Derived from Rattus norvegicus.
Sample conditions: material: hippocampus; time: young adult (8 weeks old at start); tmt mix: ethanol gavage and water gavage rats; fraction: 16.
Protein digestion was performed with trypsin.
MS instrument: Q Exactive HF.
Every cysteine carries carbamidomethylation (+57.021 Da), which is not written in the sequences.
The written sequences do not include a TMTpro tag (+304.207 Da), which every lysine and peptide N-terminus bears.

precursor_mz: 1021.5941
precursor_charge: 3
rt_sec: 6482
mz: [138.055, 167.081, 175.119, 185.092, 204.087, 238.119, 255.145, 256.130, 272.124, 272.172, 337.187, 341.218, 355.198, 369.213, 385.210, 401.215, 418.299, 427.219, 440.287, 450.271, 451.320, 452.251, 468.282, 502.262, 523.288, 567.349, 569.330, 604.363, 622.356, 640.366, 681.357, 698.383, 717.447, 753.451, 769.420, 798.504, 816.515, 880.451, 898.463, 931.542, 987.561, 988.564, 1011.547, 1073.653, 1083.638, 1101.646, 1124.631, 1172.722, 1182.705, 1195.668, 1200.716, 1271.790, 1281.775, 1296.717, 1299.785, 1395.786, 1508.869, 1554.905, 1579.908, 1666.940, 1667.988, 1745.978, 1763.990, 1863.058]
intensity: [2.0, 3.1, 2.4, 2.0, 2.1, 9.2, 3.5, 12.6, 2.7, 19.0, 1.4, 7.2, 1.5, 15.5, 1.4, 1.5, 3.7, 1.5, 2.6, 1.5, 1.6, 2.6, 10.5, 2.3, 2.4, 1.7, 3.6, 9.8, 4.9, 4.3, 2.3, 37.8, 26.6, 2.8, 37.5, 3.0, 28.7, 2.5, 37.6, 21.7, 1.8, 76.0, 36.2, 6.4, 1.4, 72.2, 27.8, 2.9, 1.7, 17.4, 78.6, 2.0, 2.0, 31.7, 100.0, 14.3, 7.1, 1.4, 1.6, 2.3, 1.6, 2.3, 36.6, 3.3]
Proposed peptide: LGELVDGLVVPSALVTAILEAPVTEPR (prob. 0.99)
Chemical formula: C133[13C]7H237N31[15N]2O42
Precursor error: +0.2 ppm
Explained intensity: 96%
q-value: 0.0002
Protein's organism: Rattus norvegicus
Stretches of unproven order: G2-E3, P22-V23
Annotated peaks: 175.119: y1 | 272.172: y2 | 401.215: y3 | 502.262: y4 | 698.383: y6 | 769.420: y7 | 385.210: y7++ | 898.463: y8 | 1011.547: y9 | 1124.631: y10 | 1195.668: y11 | 1296.717: y12 | 1395.786: y13 | 1508.869: y14 | 1579.908: y15 | 1666.940: y16 | 1763.990: y17 | 1863.058: y18 | 418.299: b1 | 604.363: b3 | 717.447: b4 | 816.515: b5 | 931.542: b6 | 988.564: b7 | 1101.646: b8 | 1200.716: b9 | 1299.785: b10 | 1554.905: b13 | 1667.988: b14 | 255.145: y2-NH3 | 681.357: y6-NH3 | 880.451: y8-H2O | 1745.978: y17-H2O | 798.504: b5-H2O | 1083.638: b8-H2O | 1182.705: b9-H2O | 1281.775: b10-H2O | 1073.653: a8 | 1172.722: a9 | 1271.790: a10 | 167.081: int PS-H2O | 185.092: int PS | 238.119: int PSA-H2O | 256.130: int PSA | 272.124: int VDG | 355.198: int VPSA | 369.213: int PSAL | 427.219: int PVTE | 468.282: int PSALV | 569.330: int PSALVT